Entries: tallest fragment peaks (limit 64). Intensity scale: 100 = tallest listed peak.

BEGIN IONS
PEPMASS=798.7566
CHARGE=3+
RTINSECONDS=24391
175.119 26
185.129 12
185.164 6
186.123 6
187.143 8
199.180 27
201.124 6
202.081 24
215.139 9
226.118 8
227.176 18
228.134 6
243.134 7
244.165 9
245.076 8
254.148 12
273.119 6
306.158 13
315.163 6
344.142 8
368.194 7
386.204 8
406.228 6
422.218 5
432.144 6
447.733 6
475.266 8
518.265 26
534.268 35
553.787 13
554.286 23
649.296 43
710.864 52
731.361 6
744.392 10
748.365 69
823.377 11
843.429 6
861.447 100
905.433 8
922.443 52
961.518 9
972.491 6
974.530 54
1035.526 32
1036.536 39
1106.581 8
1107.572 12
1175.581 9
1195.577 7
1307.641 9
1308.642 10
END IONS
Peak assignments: 175.119: y1, 306.158: y2, 534.268: y4, 649.296: y5, 748.365: y6, 861.447: y7, 974.530: y8, 475.266: b4, 823.377: b7, 922.443: b8, 1035.526: b9, 518.265: b9 2+, 553.787: b10 2+, 1307.641: b12, 710.864: b13 2+, 843.429: y7-H2O, 422.218: y7-H2O 2+, 1175.581: b11-H2O, 1036.536: b19-NH3 2+, 185.129: internal-IA, 199.180: internal-LL-CO, 201.124: internal-TV, 202.081: internal-SN, 227.176: internal-LL, 228.134: internal-NL, 245.076: internal-DE, 273.119: internal-ASN, 315.163: internal-SNL, 344.142: internal-VDE, 386.204: internal-IASN, 1308.642: b12 isotope
Peptide call: [-17.0265]-QLLHSC[+57.0215]TVIASNLLLVDEVMR (0.99)
Calculated monoisotopic mass: 2393.2447 Da
Neutral mass: 2393.248 Da
Order not fixed by the main ion series: Q1-H4, S5-T7, S11-N12, E18-V19

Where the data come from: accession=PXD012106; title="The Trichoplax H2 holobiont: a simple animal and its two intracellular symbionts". The sample was obtained from Trichoplax sp. H2. Recorded for this sample: material: whole animals. The sample was digested using trypsin. Setup: Q Exactive, HCD.